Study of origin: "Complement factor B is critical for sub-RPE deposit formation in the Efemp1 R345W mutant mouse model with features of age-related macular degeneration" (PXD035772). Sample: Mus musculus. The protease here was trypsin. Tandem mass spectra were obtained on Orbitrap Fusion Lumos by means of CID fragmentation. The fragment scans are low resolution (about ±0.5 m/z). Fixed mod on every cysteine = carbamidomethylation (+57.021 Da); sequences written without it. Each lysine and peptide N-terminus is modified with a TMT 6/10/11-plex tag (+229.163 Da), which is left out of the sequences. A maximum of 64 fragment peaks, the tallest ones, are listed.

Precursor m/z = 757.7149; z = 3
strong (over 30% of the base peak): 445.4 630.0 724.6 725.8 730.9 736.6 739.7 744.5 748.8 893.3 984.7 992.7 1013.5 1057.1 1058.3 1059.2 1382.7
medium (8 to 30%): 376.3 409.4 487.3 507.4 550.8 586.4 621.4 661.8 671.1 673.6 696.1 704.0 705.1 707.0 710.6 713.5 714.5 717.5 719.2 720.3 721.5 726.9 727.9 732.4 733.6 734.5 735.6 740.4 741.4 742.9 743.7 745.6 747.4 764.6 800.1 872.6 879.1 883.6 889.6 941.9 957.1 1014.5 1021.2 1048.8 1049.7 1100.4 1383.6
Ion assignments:
y4: 487.3
y6 +GE: 673.6
y7 +A: 744.5
y10 +PGD: 1013.5
y10++: 507.4
y14: 1382.7
b5: 889.6
b5++: 445.4
b9++: 630.0
b11++ +PG: 707.0
b12++ +D: 764.6
b13++ +A: 800.1
b15++ +GE: 893.3
b16++ +Q: 957.1
b17++ +A: 992.7
b5-NH3: 872.6
y11++ or b7++: 550.8
y12++ or b8++: 586.4
y11 or b7: 1100.4
y7 13C: 745.6
y10 13C: 1014.5
y14 13C: 1383.6
Possible peptides: {"GW[Dioxidation]LRDPNASPGDAGEQAIR": "75%", "something else": "25%"}